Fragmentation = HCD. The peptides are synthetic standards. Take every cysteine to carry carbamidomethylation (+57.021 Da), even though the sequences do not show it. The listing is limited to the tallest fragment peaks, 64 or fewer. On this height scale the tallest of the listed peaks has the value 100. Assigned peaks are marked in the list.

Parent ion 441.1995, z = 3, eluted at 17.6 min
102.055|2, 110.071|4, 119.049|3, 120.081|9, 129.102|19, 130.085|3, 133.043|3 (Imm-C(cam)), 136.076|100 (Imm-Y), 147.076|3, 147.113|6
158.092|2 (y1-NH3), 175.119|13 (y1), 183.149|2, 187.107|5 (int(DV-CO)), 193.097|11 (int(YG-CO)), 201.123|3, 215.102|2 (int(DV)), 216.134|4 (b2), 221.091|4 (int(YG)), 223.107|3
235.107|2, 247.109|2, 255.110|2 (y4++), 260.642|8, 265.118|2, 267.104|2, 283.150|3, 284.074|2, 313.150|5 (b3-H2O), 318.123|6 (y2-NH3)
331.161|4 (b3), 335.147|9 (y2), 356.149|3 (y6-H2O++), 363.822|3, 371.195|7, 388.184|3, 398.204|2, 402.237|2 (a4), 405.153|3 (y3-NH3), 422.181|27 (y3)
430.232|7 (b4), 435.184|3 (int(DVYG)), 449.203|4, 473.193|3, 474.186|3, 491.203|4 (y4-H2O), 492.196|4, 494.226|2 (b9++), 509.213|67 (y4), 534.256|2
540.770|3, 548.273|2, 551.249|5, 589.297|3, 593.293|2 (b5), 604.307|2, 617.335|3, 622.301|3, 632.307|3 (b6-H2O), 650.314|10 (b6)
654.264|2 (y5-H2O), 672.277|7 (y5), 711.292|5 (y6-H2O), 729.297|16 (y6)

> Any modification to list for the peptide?
None.

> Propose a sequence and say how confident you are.
  SKDVYGYSSCR (0.98)

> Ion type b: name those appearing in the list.
b2, b3, b4, b5, b6 and b9.

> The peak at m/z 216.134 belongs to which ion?
At m/z 216.134: b2, corresponding to the first 2 residues (SK), charge 1+.

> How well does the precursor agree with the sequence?
Compared with the calculated m/z (441.1996), the error amounts to -0.1 ppm.

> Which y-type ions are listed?
y1, y2, y3, y4, y5 and y6.